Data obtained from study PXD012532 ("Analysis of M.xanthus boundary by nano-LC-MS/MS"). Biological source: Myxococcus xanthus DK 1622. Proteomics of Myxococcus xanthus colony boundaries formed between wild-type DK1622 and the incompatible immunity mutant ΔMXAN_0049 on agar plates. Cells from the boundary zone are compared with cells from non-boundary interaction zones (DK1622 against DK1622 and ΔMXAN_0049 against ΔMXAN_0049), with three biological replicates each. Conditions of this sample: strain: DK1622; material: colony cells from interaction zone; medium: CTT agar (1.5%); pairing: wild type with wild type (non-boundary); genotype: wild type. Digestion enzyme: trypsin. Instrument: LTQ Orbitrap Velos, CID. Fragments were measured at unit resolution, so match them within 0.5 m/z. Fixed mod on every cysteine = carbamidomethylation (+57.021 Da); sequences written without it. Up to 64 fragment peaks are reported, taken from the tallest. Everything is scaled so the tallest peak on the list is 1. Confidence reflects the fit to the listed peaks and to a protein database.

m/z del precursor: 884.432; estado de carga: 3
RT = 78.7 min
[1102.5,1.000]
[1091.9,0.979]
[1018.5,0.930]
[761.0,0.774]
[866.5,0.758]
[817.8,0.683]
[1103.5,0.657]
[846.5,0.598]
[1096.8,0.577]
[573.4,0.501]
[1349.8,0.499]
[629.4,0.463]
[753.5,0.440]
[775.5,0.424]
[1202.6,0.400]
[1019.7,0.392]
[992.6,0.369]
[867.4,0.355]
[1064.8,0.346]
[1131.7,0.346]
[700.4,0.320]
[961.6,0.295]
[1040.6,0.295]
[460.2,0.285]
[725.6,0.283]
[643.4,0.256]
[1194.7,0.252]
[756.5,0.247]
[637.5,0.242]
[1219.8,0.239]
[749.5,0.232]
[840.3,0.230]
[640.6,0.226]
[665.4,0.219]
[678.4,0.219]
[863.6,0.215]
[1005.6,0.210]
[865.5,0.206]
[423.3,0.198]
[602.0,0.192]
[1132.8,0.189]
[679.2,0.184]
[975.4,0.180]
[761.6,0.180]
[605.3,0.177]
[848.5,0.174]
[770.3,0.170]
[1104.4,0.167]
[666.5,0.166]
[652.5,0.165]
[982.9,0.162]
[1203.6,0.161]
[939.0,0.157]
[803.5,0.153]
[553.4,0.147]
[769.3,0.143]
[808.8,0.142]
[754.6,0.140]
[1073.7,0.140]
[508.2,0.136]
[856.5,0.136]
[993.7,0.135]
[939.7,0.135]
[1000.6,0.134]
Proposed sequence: YTLQHPDHPNVFALGDASDLPTSR (almost certain)
Share of listed intensity explained: 42% | Bond coverage: 13 of 23 | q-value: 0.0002 | Source protein: FAD/NAD(P)-binding domain-containing protein (MXAN_0181, Q1DFV9) | Taxon: Myxococcus xanthus | Order not fixed by the main ion series: Y1-Q4, P6-H8, P9-V11, P21-R24
Peaks accounted for: y4 at 460.2; y5 at 573.4; y12^2+ at 602.0; b5 at 643.4; b13^2+ at 761.0; y7 at 775.5; b14^2+ at 817.8; y8 at 846.5; b17^2+ at 939.0; y9 at 961.6; b18^2+ at 982.9; b8 at 992.6; b8 isotope at 993.7; y10-H2O at 1000.6; y10 at 1018.5; y10 isotope at 1019.7; y20^2+ at 1073.7; b20^2+ at 1096.8; y11 at 1131.7; y11 isotope at 1132.8; y12 at 1202.6; y13 at 1349.8